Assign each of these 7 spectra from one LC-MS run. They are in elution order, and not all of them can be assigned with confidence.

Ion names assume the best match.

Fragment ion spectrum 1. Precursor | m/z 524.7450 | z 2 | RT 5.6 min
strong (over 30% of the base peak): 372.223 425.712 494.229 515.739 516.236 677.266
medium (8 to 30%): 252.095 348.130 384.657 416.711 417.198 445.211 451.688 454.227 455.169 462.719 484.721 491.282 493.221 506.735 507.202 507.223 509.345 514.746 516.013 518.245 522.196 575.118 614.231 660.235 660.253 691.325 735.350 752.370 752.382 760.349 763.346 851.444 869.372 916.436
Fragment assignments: parent-NH3++ (516.236) | y4 (372.223) | parent-H2O++ (515.739) | b6 (677.266) | b5-H2O (522.196) | y7-NH3 (735.350) | y7 (752.370) | b9++ (451.688) | b6-NH3 (660.235) | y9-NH3++ (445.211)
Best candidate: [Formyl]-NGPNEHPGAK (25%)
Neutral mass: 1047.475 Da

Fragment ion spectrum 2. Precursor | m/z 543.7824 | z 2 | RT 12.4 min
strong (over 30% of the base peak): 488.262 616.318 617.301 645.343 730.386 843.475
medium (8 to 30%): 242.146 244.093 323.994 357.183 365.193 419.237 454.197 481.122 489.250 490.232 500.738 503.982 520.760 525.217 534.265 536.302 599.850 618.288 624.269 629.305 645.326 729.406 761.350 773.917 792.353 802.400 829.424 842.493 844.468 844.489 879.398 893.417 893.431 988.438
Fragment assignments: y5 (617.301) | y6 (730.386) | y7 (843.475) | y4 (488.262) | b3 (357.183) | b2 (244.093)
Best candidate: NEIIQ[Deamidated]NAQR (60%); alternatively NEIIQN[Deamidated]AQR (20%); alternatively NEIIQNAQ[Deamidated]R (15%)
Neutral mass: 1085.550 Da

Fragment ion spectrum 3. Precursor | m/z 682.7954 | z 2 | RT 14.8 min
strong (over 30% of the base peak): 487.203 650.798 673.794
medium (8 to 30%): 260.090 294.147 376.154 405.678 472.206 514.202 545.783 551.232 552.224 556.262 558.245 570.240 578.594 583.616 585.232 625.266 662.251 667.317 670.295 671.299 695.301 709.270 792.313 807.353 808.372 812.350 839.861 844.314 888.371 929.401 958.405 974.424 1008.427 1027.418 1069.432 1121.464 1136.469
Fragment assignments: parent-CH4SO++ (650.798) | parent-H2O++ (673.794) | b4 (487.203) | y2 (294.147) | internal-HDFN (514.202) | y5 (670.295) | b7-H2O (792.313) | y6 (807.353) | y9 (1136.469) | b5 (558.245) | b6 (695.301)
Best candidate: [Formyl]-TVEEAHDFNM[Oxidation]K (90%)
Calculated monoisotopic mass: 1363.5714 Da | Backbone bonds with an ion: 5 of 10 | Neutral mass: 1363.576 Da

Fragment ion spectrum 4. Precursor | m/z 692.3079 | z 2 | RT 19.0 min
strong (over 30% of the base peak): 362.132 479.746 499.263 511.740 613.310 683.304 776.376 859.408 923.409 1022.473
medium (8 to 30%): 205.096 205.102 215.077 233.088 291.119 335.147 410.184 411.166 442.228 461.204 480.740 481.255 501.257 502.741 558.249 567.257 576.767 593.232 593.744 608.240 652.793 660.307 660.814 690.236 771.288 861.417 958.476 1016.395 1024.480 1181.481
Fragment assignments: y7 (776.376) | y9 (1022.473) | y8 (923.409) | b3 (362.132) | y9++ (511.740) | y6 (613.310) | parent-H2O++ (683.304) | y8-CH4SO (859.408) | y5 (499.263) | a2 (205.096) | b5 (608.240) | b2-H2O (215.077) | b4 (461.204) | y9-CH4SO (958.476) | b2 (233.088) | y5-H2O (481.255) | parent-CH4SO++ (660.307) | y10-H2O++ (567.257) | y9-H2O++ (502.741) | b6 (771.288)
Best candidate: [Formyl]-GFEVM[Oxidation]YNGHTGK (85%)
Calculated monoisotopic mass: 1382.5925 Da | Backbone bonds with an ion: 6 of 11 | Neutral mass: 1382.601 Da

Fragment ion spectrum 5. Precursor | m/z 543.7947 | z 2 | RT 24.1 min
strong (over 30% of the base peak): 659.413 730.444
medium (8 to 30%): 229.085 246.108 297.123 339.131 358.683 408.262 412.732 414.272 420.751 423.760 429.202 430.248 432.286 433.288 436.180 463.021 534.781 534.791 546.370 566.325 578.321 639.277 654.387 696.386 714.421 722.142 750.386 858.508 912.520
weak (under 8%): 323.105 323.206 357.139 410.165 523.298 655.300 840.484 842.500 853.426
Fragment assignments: y7 (730.444) | y6 (659.413) | y8 (858.508) | y8-H2O++ (420.751) | b3-H2O (339.131) | b2 (229.085) | y4 (432.286) | y4-H2O (414.272) | parent-H2O++ (534.791) | b7-H2O (750.386) | y9-NH3 (912.520) | b4-H2O (410.165) | b6 (655.300) | y8-H2O (840.484) | b3 (357.139)
Best candidate: [Formyl]-EAQANLLTAK (35%)
Neutral mass: 1085.575 Da

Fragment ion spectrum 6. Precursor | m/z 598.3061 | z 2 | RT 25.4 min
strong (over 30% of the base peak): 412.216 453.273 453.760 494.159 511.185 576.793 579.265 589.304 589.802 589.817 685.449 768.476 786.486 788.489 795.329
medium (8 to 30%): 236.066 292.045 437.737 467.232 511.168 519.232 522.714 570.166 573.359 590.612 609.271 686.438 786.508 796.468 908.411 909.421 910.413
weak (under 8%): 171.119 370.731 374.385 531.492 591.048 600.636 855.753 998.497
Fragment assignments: none
Best candidate: unassigned
Neutral mass: 1194.598 Da

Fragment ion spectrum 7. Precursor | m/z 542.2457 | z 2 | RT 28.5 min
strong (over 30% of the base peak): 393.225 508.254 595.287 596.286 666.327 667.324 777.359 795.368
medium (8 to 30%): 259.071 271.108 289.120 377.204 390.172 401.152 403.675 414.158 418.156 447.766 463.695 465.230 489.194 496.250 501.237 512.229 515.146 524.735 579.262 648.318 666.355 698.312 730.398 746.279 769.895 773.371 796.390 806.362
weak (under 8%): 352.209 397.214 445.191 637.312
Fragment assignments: y7 (795.368) | y5 (595.287) | y7-H2O (777.359) | y4 (508.254) | y6 (666.327) | y3 (393.225) | b2 (289.120) | b2-H2O (271.108) | b4 (489.194) | a3 (390.172) | y6-H2O (648.318) | b3 (418.156)
Best candidate: [Formyl]-LM[Oxidation]EASDAFR (90%)
Calculated monoisotopic mass: 1082.4703 Da | Backbone bonds with an ion: 5 of 8 | Neutral mass: 1082.477 Da

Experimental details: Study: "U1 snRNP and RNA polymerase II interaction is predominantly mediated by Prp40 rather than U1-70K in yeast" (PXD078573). The biological material was derived from Saccharomyces cerevisiae. The study asks how yeast U1 snRNP binds RNA polymerase II, testing U1-70K mutants and Prp40. For mass spectrometry, purified yeast pol II was mixed with the Prp40 FF4-6 fragment and crosslinked. Crosslinked peptides were enriched by size-exclusion chromatography and fractions were analysed to map interaction sites. Sample conditions: material: purified pol II–Prp40 FF4-6 complex; extract: size-exclusion enriched crosslinked peptides. Proteins were digested with trypsin. The experiment used timsTOF SCP as its mass spectrometer.